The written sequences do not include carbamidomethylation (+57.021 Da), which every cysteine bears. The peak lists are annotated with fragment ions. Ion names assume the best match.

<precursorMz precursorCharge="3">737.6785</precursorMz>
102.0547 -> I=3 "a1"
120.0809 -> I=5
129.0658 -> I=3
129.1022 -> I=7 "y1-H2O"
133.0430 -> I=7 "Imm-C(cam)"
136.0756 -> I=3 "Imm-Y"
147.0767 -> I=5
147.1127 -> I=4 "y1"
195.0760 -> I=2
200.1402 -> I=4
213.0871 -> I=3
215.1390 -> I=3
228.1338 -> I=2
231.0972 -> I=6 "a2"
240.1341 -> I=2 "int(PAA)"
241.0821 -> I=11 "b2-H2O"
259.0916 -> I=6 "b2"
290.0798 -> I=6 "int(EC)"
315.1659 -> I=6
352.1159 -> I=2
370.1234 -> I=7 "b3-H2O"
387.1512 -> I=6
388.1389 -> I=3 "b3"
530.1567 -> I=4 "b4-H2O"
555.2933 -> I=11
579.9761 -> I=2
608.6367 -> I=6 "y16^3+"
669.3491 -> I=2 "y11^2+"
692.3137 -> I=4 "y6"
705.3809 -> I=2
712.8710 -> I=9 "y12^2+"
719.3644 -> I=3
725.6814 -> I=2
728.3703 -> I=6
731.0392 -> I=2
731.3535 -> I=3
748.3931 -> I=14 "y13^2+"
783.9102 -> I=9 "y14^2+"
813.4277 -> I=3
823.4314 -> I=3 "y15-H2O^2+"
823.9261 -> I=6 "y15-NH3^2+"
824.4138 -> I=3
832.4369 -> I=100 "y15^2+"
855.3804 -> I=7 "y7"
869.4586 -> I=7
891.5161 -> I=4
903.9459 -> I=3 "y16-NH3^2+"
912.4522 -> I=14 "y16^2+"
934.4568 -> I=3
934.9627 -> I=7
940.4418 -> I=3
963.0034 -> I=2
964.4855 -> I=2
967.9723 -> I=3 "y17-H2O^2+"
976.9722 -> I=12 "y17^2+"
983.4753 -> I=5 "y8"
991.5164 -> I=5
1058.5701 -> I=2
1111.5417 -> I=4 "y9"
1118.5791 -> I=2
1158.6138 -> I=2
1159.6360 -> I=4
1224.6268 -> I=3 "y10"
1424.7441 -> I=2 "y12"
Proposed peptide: EEECPAASLLQKYTNNSEK
Est. probability: 0.99
Modified residues: only the fixed ones
Molecular formula: C92H147N25O36S
Share of listed intensity explained: 69%
Bonds covered: 13 of 18
Observed mass: 2210.014 Da

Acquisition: Recorded for this sample: run type: standard. Dissociation method: HCD. These are synthetic peptides, not a digest.